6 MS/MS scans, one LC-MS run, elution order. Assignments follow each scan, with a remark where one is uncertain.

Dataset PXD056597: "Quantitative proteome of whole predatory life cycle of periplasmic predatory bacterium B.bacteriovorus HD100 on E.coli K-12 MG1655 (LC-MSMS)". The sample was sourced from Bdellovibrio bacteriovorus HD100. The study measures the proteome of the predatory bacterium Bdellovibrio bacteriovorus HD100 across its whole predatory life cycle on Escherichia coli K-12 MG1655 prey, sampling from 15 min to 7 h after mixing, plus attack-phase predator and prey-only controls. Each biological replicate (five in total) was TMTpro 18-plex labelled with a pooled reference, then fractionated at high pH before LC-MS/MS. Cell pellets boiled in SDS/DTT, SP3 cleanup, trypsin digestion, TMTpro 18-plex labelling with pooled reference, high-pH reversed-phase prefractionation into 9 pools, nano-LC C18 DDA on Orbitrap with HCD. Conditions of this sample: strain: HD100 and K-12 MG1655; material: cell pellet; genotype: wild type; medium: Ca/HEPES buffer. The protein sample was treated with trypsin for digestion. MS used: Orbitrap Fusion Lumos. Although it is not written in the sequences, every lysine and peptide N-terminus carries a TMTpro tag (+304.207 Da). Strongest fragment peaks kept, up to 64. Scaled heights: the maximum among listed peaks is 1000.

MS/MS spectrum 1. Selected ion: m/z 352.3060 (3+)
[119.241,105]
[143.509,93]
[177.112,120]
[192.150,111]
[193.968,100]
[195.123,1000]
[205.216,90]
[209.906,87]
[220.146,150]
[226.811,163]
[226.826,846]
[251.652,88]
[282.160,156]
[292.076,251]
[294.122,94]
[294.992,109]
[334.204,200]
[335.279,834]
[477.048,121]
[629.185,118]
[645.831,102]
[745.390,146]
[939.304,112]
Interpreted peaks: no ion series assigned
Potential peptides: none found

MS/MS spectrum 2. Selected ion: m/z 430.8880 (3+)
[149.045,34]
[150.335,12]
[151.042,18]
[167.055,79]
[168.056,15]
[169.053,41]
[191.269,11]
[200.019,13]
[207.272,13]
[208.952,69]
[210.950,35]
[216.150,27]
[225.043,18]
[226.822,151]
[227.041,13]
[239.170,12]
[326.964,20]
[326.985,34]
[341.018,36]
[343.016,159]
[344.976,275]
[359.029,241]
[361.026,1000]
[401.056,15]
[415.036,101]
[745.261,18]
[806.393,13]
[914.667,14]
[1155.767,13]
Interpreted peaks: no ion series assigned
Potential peptides: unknown

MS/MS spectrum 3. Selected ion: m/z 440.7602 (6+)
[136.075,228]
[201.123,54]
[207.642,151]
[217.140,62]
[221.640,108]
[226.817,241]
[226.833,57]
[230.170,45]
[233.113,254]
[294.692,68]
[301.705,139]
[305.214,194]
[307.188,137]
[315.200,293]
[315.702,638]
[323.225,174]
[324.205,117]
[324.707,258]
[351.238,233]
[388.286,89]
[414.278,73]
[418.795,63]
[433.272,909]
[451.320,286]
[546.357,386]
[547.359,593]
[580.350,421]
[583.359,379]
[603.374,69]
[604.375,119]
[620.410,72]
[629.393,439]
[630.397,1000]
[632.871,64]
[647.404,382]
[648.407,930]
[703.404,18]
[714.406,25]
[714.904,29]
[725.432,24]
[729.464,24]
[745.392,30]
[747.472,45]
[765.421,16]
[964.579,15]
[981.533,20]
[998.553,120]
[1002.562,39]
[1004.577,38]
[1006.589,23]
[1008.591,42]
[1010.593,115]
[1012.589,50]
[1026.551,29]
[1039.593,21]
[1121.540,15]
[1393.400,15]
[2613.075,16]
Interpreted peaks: no ion series assigned
Potential peptides: no confident match

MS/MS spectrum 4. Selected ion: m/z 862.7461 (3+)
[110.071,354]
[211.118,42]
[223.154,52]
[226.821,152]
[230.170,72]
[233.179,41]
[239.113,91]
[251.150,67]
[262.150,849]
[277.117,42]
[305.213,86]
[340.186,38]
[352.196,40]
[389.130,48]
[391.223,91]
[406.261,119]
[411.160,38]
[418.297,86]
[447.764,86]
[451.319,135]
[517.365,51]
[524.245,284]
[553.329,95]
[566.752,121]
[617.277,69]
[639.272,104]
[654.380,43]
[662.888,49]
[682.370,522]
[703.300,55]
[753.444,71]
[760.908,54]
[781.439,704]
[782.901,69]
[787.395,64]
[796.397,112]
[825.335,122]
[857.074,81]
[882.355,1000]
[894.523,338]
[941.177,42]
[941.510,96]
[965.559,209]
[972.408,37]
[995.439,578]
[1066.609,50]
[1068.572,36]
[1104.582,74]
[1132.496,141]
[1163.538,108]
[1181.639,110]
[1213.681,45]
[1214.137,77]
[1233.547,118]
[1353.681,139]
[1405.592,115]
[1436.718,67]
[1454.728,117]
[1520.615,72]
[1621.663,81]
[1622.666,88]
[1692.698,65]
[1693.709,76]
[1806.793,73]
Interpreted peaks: no ion series assigned
Potential peptides: not identified

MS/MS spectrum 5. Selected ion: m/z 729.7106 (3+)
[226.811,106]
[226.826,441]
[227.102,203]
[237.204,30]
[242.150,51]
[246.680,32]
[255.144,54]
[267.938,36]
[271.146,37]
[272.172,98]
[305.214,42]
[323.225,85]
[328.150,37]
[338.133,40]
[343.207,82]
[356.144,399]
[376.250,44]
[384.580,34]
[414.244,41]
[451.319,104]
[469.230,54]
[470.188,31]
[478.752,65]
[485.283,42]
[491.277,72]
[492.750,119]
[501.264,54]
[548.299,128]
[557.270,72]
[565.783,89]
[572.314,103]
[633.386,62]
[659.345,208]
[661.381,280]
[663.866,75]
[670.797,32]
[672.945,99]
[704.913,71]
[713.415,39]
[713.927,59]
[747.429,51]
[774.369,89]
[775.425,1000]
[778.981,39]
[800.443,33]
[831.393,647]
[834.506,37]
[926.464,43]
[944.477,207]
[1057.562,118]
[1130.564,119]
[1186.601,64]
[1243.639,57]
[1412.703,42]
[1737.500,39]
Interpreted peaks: no ion series assigned
Potential peptides: not identified

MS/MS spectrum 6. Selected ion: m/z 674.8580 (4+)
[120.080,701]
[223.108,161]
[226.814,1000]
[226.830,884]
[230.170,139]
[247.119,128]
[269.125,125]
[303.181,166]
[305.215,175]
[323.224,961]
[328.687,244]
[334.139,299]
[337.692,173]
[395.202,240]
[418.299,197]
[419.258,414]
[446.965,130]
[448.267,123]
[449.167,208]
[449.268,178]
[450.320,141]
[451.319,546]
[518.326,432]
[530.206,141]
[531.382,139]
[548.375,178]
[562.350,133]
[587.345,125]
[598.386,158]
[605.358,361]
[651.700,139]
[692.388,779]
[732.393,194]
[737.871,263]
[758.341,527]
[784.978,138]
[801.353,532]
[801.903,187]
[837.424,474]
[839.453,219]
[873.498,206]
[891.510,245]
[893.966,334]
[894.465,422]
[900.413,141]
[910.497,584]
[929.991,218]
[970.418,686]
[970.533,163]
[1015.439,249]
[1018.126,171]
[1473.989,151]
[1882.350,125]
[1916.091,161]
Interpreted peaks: no ion series assigned
Potential peptides: no confident match